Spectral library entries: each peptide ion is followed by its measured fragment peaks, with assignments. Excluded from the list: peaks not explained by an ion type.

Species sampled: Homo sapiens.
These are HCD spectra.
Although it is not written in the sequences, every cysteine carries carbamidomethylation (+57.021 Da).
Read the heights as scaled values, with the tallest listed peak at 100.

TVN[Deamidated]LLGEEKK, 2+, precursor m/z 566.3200
129.103|21 = y1-H2O
130.087|3 = y1-NH3
147.113|9 = y1
173.129|100 = a2
201.124|36 = b2
229.118|5 = int(N[Deamidated]L)
275.209|10 = y2
316.151|32 = b3
404.251|5 = y3
429.236|7 = b4
466.258|7 = y8^2
590.317|41 = y5
703.398|33 = y6
816.483|19 = y7
913.497|7 = y8-H2O
931.512|91 = y8
Confidence in the match: near certain, 99%

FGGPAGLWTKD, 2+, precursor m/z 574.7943
120.081|100 = immonium F
127.087|8 = int(GP-CO)
155.082|14 = int(GP)
159.093|8 = immonium W
177.103|14 = a2
205.098|33 = b2
212.104|6 = int(GGP)
226.120|10 = int(GPA)
230.151|16 = int(TK)
262.115|12 = b3
262.142|27 = y2
283.141|8 = int(GGPA)
363.189|22 = y3
444.236|30 = y8^2
472.748|11 = y9^2
525.285|7 = int(PAGLW)
549.270|24 = y4
582.306|10 = b7-H2O
662.349|9 = y5
719.374|36 = y6
790.412|25 = y7
887.461|20 = y8
944.488|18 = y9
1001.507|45 = y10
Confidence in the match: near certain, 99%

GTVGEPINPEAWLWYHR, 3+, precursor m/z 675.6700
141.066|8 = b2-H2O
159.078|12 = b2
159.092|16 = immonium W
175.119|26 = y1
183.149|49 = int(PI-CO)
200.139|18 = int(IN-CO)
211.144|30 = int(PI)
212.103|17 = int(NP)
228.135|23 = int(IN)
240.134|19 = b3-H2O
284.123|8 = int(GEP)
325.188|47 = int(PIN)
475.242|29 = y3
629.309|14 = y9^2
661.317|42 = y4
686.334|15 = y10^2
774.408|28 = y5
791.397|21 = y12^2
960.483|36 = y6
1031.513|26 = y7
1065.536|13 = b11
1257.612|100 = y9
1371.664|24 = y10
Confidence in the match: near certain, 99%